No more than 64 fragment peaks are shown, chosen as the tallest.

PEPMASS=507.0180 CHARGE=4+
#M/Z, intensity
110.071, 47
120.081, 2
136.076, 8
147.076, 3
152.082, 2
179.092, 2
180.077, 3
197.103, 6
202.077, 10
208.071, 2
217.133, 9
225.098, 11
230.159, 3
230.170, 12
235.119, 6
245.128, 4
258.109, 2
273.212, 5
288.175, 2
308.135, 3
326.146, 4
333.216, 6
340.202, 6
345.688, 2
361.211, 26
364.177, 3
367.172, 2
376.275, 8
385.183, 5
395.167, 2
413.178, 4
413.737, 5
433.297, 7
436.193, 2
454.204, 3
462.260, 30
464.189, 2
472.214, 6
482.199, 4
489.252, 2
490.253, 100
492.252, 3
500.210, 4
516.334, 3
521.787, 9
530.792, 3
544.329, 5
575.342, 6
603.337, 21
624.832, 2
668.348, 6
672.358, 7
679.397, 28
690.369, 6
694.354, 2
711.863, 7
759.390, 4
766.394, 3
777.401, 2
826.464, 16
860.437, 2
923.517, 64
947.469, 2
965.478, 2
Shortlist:
* (tmt)-MEISSTSHPFYT(-h2o)GK(tmt) (very likely, 90%)
Modifications: a TMT 6/10/11-plex tag on the N-terminus, dehydration on T12 and a TMT 6/10/11-plex tag on K14
Formula: C86[13C]8H143N19[15N]2O26S
Mass error: -0.7 ppm
Matched intensity: 86%
Bonds covered: 12 of 13
Observed mass: 2024.043 Da
Order taken from the database: T6-S7
What each peak is:
ion	m/z
b2	490.253
y6	923.517
immonium H	110.071
y6^2	462.260
y4	679.397
b1	361.211
b3	603.337
y5	826.464
whole tag	230.170
internal SH	225.098
y7-18^2	521.787
internal PF-28	217.133
immonium Y	136.076
y1	376.275
b4-18	672.358
y11^2	711.863
y2	433.297
a1	333.216
b4	690.369
internal SH-28	197.103
internal HP	235.119
y10^2	668.348
a3	575.342
y4^2	340.202
y5^2	413.737
internal PF	245.128
b5-18	759.390
internal STSH	413.178
internal TSH	326.146
y7^2	530.792
internal TSH-18	308.135
y3	516.334
b5	777.401
b7-18	947.469
y9^2	624.832
immonium F	120.081
b7	965.478
b6-18	860.437

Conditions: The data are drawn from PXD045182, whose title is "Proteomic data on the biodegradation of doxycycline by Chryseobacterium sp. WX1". Species sampled: Chryseobacterium sp. P567. Conditions of this sample: strain: WX1; material: cells; time: 24 h; medium: doxycycline degradation medium. The peptides come from proteins digested with trypsin. Run on Orbitrap Exploris 480, fragmented with HCD.